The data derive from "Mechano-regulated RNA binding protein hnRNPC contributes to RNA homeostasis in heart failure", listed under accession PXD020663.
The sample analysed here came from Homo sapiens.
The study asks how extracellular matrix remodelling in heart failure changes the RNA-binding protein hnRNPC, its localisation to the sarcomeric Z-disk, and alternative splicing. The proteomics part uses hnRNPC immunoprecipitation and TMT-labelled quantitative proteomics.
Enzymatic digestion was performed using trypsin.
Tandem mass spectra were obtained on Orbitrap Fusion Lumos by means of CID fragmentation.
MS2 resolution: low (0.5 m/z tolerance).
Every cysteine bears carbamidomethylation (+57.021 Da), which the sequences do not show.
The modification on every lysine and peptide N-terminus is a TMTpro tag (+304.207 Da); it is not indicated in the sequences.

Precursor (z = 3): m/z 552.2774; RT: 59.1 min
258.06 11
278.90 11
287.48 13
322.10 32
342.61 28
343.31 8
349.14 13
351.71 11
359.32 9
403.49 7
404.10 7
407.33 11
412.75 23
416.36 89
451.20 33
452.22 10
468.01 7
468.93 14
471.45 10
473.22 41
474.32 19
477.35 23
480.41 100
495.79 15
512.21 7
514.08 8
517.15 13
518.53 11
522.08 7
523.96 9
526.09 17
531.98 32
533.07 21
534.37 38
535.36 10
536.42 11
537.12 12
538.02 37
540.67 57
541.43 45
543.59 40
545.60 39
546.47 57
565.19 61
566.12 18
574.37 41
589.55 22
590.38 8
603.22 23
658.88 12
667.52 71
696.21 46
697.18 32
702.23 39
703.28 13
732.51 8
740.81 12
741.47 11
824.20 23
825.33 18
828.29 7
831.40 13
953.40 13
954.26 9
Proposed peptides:
* LM(ox)MEQENGNLR	fair
* LMM(ox)EQENGNLR	speculative
The site of the modification is ambiguous.
Protein match: Collagen alpha-1(XVII) chain (COL17A1, Q9UMD9) | Observed mass: 1653.810 Da
Annotated peaks (top candidate): y5++ = 287.48; y6+ = 702.23; y6++ = 351.71; y8++ = 480.41; y9++ = 545.60; b2+ = 565.19; b3+ = 696.21; b5+ = 953.40; b5++ = 477.35; b10++ = 740.81; b5-H2O++ = 468.01; parent-H2O+++ = 546.47; b2+ isotope = 566.12; y6+ isotope = 703.28; b5+ isotope = 954.26